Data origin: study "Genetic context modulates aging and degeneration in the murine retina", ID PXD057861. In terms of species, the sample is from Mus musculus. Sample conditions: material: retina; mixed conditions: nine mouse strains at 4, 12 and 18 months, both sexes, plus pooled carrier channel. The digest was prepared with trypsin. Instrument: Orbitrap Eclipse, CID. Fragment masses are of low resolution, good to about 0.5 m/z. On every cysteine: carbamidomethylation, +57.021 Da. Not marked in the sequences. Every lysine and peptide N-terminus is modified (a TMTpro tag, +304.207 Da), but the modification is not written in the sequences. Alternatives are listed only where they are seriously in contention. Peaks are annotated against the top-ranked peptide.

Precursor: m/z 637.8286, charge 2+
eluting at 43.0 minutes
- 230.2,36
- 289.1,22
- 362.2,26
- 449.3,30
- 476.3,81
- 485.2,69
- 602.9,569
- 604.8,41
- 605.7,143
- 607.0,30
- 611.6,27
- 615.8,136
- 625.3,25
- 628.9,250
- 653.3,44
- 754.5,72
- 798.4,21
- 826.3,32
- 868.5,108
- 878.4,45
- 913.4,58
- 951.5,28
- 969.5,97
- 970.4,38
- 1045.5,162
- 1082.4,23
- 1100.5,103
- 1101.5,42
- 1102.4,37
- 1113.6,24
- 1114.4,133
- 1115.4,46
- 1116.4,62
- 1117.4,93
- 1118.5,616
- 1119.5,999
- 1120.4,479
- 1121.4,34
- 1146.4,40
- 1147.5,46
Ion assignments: y7 826.3, y8 913.4, b1 362.2, b2 449.3, b4 653.3, b5 754.5, b6 868.5, b7 969.5, b8 1100.5, y2-NH3 289.1, b7-H2O 951.5, a4 625.3, precursor-H2O^2 628.9, b7 isotope 970.4, b8 isotope 1101.5
Putative peptide: GSGFTNTMR [99%]
Elemental formula: C47[13C]7H88N14[15N]2O17S; Error: +1.3 ppm; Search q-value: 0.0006; Protein's organism: Mus musculus; Neutral mass: 1273.643 Da; Order not shown by the fragments: G3-F4